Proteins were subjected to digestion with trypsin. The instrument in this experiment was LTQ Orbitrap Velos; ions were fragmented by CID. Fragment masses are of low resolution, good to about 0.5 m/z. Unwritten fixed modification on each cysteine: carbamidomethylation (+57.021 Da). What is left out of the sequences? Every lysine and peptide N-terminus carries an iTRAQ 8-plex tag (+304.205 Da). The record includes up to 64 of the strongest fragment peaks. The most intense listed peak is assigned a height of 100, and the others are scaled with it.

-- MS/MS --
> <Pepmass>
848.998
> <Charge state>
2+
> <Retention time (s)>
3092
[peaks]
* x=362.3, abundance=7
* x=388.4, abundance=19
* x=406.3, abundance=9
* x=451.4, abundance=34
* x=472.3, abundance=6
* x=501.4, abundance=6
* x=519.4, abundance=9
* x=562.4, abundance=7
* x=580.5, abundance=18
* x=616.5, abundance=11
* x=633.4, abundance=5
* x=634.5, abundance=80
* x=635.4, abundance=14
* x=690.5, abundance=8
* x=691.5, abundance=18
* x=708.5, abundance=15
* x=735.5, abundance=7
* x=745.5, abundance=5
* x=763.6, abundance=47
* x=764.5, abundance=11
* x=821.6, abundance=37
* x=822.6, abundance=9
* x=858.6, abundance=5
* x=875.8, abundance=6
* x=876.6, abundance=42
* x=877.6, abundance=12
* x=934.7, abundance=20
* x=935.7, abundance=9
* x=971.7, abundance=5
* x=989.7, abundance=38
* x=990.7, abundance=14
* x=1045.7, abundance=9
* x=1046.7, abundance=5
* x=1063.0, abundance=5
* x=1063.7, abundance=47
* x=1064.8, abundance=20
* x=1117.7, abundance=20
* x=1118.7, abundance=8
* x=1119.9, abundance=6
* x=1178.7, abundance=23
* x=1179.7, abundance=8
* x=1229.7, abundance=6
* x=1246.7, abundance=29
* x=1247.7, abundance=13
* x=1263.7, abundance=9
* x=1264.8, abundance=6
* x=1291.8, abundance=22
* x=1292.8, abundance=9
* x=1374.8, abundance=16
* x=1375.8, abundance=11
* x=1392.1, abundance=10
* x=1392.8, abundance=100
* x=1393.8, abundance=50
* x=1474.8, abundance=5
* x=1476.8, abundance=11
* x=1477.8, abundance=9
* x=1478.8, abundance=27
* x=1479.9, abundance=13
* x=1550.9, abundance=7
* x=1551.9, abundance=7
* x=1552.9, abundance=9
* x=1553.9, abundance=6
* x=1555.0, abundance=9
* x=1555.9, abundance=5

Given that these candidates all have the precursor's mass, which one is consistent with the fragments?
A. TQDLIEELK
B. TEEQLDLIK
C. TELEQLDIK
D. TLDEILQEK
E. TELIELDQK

D, TLDEILQEK. Looking at matched b and y ions, we get 7 for A, 4 for B, 4 for C, 16 for D and 5 for E.

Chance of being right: 99%
Marked peaks:
| m/z | ion |
|---|---|
| 406.3 | b1 |
| 451.4 | y1 |
| 501.4 | b2-H2O |
| 519.4 | b2 |
| 562.4 | y2-H2O |
| 580.5 | y2 |
| 616.5 | b3-H2O |
| 634.5 | b3 |
| 635.4 | b3 iso1 |
| 690.5 | y3-H2O |
| 691.5 | y3-NH3 |
| 708.5 | y3 |
| 735.5 | a4 |
| 745.5 | b4-H2O |
| 763.6 | b4 |
| 764.5 | b4 iso1 |
| 821.6 | y4 |
| 822.6 | y4 iso1 |
| 858.6 | b5-H2O |
| 876.6 | b5 |
| 877.6 | b5 iso1 |
| 934.7 | y5 |
| 935.7 | y5 iso1 |
| 971.7 | b6-H2O |
| 989.7 | b6 |
| 990.7 | b6 iso1 |
| 1045.7 | y6-H2O |
| 1063.7 | y6 |
| 1064.8 | y6 iso1 |
| 1117.7 | b7 |
| 1118.7 | b7 iso1 |
| 1178.7 | y7 |
| 1179.7 | y7 iso1 |
| 1229.7 | b8-NH3 |
| 1246.7 | b8 |
| 1247.7 | b8 iso1 |
| 1291.8 | y8 |
| 1292.8 | y8 iso1 |